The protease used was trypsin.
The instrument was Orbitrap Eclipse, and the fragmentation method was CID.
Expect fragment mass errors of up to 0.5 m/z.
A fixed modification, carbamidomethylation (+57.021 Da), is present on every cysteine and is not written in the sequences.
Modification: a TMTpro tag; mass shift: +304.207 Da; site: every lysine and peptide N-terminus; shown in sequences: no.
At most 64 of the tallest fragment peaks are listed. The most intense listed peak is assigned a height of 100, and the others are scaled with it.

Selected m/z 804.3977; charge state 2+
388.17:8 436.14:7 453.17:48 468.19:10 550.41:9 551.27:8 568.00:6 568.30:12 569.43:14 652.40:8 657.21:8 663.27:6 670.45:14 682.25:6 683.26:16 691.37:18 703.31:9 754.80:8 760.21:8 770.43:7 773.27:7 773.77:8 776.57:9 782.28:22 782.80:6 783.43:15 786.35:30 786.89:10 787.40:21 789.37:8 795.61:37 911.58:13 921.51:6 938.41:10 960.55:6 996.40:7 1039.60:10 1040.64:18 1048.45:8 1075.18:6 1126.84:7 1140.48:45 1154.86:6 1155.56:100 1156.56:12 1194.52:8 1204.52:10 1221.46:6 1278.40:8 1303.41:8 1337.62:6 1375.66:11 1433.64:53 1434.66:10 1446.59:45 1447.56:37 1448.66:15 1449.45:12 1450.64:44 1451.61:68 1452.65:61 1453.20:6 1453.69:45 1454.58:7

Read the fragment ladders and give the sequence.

The precursor ion at m/z 804.3977 carries charge 2+, so its neutral mass is 1606.781 Da.

For the y series, read from the C-terminus and start from water plus a proton (19.018):
y? 453.17: +434.15 = an unread stretch
y? 568.30: +115.13 = D
y? 938.41: +370.11 = an unread stretch
y? 1039.60: +101.19 = T
y? 1140.48: +100.88 = T
End of the y ladder to MH+: 467.31 = Y with the terminal +304.21

b ladder, read from the N-terminal end, beginning with a proton (1.007):
b1 468.19: +467.18 = Y with the terminal +304.21
b2 569.43: +101.24 = T
b3 670.45: +101.02 = T
b5 911.58: +241.13 = a gap that fits L/I + Q (order open)
b6 1040.64: +129.06 = E
b7 1155.56: +114.92 = D
b9 1433.64: +278.08 = a gap that fits D + Y, or F + M, or M + M(+15.99) (order open)
MH+ less water exceeds the last b ion by 156.14, corresponding to R

These singly charged ions give only part of the sequence: YTT(241.13 Da)ED(278.08 Da)R.

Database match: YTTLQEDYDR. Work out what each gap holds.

241.13: LQ, 241.143 by calculation
278.08: YD, 278.090 by calculation
Calculated mass 1606.780 Da; observed 1606.781 Da.

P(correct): 0.99
Peak identities: 436.14 = y3-NH3, 453.17 = y3, 468.19 = b1, 568.30 = y4, 569.43 = b2, 652.40 = b3-H2O, 670.45 = b3, 795.61 = p-H2O++, 911.58 = b5, 921.51 = y7-NH3, 938.41 = y7, 1039.60 = y8, 1040.64 = b6, 1140.48 = y9, 1155.56 = b7, 1156.56 = b7 iso1, 1433.64 = b9, 1434.66 = b9 iso1